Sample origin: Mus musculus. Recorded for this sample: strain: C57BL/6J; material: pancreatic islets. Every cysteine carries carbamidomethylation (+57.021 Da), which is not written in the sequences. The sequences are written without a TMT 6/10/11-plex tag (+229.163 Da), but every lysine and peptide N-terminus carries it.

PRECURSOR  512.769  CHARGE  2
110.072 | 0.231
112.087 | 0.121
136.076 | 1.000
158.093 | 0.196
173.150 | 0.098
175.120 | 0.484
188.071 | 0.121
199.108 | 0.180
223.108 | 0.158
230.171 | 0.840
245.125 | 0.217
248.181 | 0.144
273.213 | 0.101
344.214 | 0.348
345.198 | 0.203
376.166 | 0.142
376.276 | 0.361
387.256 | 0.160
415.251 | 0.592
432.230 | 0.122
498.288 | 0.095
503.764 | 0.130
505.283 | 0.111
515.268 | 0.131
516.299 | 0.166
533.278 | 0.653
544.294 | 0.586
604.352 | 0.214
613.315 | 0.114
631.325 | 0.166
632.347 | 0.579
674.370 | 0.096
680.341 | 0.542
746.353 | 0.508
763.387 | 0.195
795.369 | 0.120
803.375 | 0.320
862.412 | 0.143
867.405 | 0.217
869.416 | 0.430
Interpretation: N[Deamidated]STVMSR
Estimated confidence: 99%
PTMs: deamidation on N1
Formula: C38[13C]4H74N11[15N]O15S
Monoisotopic mass: 1023.5222 Da
Matched intensity: 48%
From protein: Dipeptidyl peptidase 4 (Dpp4, P28843)
Species: Mus musculus
Residues the ladder does not order: none
Assigned peaks: 175.120 [y1] | 680.341 [y6] | 345.198 [b1] | 432.230 [b2] | 533.278 [b3] | 632.347 [b4] | 763.387 [b5] | 158.093 [y1-NH3] | 245.125 [y2-NH3] | 376.166 [y3-NH3] | 515.268 [b3-H2O] | 746.353 [b5-NH3] | 505.283 [a3] | 604.352 [a4] | 503.764 [parent-H2O^2] | 112.087 [immonium R-NH3] | 230.171 [whole tag]